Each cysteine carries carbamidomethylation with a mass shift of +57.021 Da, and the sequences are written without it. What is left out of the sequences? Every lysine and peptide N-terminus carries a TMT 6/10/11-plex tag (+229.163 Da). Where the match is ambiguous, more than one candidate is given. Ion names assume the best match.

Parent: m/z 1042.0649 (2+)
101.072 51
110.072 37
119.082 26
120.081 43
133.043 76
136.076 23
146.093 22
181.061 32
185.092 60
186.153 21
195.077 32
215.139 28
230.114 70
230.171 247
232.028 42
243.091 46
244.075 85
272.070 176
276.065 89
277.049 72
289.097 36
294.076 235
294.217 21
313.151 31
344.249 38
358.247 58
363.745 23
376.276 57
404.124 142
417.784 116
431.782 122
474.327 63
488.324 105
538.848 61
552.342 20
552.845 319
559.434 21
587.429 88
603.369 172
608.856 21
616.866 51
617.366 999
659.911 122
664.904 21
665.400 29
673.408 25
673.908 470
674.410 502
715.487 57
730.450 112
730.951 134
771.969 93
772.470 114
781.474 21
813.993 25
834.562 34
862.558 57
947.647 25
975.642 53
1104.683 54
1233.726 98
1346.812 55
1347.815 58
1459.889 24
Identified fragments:
* 101.072 = Q immonium
* 120.081 = F immonium
* 133.043 = C(cam) immonium
* 215.139 = internal LT
* 230.114 = internal TQ
* 230.171 = whole tag
* 276.065 = y2-H2O
* 289.097 = internal QC
* 294.076 = y2
* 404.124 = y3-H2O
* 559.434 = a1
* 587.429 = b1
* 608.856 = b6-NH3++
* 617.366 = b6++
* 664.904 = b7-H2O++
* 665.400 = b7-NH3++
* 673.908 = b7++
* 674.410 = b7++ 13C
* 715.487 = b2
* 730.450 = b8++
* 730.951 = b8++ 13C
* 771.969 = b9-H2O++
* 772.470 = b9-H2O++ 13C
* 834.562 = a3
* 862.558 = b3
* 947.647 = a4
* 975.642 = b4
* 1104.683 = b5
* 1233.726 = b6
* 1346.812 = b7
* 1347.815 = b7 13C
* 1459.889 = b8
Shortlist:
  KQFLEELLTTQCD	99%
Chemical formula: C86[13C]8H153N19[15N]2O29S; Calculated monoisotopic mass: 2082.1073 Da; Backbone bonds with an ion: 9 of 12; Peptide ends: one end was not made by the enzyme

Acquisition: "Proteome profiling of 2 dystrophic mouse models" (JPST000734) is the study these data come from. Sample organism: Mus musculus. Conditions of this sample: strain: C57BL/6 background; material: tibialis anterior muscle; health: mixed: healthy and Duchenne muscular dystrophy models; multiplexed genotypes: wild type, mdx, mdx52 (3 mice each); fraction: IEF fraction 36. The peptides result from digestion with trypsin. Mass spectrometer: Q Exactive. Fragmentation method: HCD.